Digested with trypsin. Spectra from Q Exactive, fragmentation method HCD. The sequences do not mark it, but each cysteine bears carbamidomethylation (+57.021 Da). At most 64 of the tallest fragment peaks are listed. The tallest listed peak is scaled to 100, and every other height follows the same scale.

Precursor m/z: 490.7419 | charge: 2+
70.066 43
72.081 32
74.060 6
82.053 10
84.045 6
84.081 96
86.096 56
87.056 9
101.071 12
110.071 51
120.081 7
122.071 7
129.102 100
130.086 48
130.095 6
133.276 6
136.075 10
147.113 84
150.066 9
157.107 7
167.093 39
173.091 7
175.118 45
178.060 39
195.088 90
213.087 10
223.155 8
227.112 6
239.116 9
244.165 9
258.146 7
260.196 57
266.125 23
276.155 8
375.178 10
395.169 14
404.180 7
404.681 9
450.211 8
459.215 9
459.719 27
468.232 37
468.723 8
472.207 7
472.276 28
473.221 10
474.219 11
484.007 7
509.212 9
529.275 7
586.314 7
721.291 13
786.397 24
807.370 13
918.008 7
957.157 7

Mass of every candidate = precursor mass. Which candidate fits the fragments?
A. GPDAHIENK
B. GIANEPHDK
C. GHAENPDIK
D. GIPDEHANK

Answer: C

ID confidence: 99%
Ions assigned:
129.102,y1-H2O
84.081,imm(K-NH3)
195.088,b2
147.113,y1
260.196,y2
86.096,imm(L/I)
110.071,imm(H)
130.086,y1-NH3
70.066,imm(P)
167.093,a2
472.276,y4
786.397,y7
266.125,b3
395.169,b4
721.291,b7
213.087,internal-PD
509.212,b5
87.056,imm(N)
586.314,y5
84.045,imm(E-H2O)